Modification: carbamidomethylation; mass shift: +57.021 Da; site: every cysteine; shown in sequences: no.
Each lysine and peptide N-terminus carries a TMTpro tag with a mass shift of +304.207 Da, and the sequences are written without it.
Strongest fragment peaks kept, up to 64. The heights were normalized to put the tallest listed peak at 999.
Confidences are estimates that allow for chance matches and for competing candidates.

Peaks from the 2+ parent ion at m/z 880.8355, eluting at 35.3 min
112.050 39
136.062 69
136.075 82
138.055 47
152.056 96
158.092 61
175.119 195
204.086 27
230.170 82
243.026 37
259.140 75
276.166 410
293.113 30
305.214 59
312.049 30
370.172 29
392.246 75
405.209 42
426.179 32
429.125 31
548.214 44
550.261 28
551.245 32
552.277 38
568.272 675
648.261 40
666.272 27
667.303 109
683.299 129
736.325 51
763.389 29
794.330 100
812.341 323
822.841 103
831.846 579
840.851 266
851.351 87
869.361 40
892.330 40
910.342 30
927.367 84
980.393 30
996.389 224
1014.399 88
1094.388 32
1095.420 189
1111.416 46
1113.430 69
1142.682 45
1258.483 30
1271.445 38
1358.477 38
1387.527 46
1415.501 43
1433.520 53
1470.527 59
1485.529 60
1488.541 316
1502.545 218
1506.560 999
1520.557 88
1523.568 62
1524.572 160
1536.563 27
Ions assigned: 175.12 = y1 +R, 276.17 = y2 +T, 405.21 = y3 +E, 568.27 = y4 +Y, 683.30 = y5 +D, 812.34 = y6 +E, 927.37 = y7 +D, 392.25 = b1 +S, 552.28 = b2 +C, 667.30 = b3 +D, 158.09 = y1-NH3, 259.14 = y2-NH3, 550.26 = y4-H2O, 551.25 = y4-NH3, 666.27 = y5-NH3, 794.33 = y6-H2O, 910.34 = y7-NH3, 996.39 = y8-H3PO4, 1111.42 = y9-H3PO4, 1271.45 = y10-H3PO4, 736.33 = b4-H3PO4, 851.35 = b5-H3PO4, 980.39 = b6-H3PO4, 1095.42 = b7-H3PO4, 1258.48 = b8-H3PO4, 1387.53 = b9-H3PO4, 831.85 = parent-H3PO4^2+, 293.11 = internal-YE, 136.08 = immonium Y, 305.21 = whole tag
Suggested sequence: SCDS[Phospho]DEDYETR
Estimated confidence: high, 99%
Modifications: phosphorylation on S4; Elemental formula: C60[13C]7H103N16[15N]2O33PS; Error: -0.2 ppm; Share of listed intensity explained: 53%; Bond coverage: 10 of 10; Taxon: Mus musculus; Precursor neutral mass: 1759.656 Da; Residues the ladder does not order: none

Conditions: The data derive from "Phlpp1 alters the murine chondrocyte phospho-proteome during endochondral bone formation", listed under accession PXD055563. Organism: Mus musculus. Conditions of this sample: material: chondrocytes; extract: phosphopeptide enriched (Fe-NTA); fraction: 07. Digestion protease: trypsin. Instrument used: Orbitrap Fusion Lumos.